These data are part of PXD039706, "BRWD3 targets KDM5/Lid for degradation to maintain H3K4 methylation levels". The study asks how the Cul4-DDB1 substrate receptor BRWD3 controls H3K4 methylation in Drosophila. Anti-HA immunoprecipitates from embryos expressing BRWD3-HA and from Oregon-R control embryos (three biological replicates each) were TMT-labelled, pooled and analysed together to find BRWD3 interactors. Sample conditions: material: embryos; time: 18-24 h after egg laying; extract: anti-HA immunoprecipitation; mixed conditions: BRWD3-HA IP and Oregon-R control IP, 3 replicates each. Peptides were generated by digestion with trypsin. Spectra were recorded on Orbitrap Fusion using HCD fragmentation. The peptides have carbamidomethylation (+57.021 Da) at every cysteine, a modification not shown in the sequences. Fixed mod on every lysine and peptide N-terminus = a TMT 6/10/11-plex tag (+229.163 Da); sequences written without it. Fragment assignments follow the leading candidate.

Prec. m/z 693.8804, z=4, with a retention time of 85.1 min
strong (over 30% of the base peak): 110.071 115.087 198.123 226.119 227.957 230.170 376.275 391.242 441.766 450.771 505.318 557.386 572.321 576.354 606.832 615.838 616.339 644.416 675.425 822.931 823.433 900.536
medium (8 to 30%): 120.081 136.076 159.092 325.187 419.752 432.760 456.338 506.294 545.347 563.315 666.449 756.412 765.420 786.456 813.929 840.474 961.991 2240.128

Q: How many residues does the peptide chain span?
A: Residues: 20.

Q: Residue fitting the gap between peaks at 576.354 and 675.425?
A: A difference of 99.071 is observed; it matches valine (V), residue mass 99.068.

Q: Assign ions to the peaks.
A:
376.275	y1+ +K
505.318	y2+ +E
576.354	y3+ +A
675.425	y4+ +V
900.536	y6+ +PQ
450.771	y6++
545.347	b3+ +TTL
644.416	b4+ +V
391.242	b5++ +H
441.766	b6++ +T
572.321	b8++ +FN
615.838	b9++ +S
765.420	b11++ +WL
822.931	b12++ +D
786.456	y5-NH3+
432.760	b6-H2O++
506.294	b7-H2O++
563.315	b8-H2O++
606.832	b9-H2O++
756.412	b11-H2O++
813.929	b12-H2O++
198.123	internal-PQ-CO
226.119	internal-PQ
325.187	internal-PQV
110.071	H immonium
120.081	F immonium
159.092	W immonium
230.170	whole tag
616.339	b9++ isotope
823.433	b12++ isotope

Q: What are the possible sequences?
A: TTLVHTFNSWLDVEPQVAEK [0.99]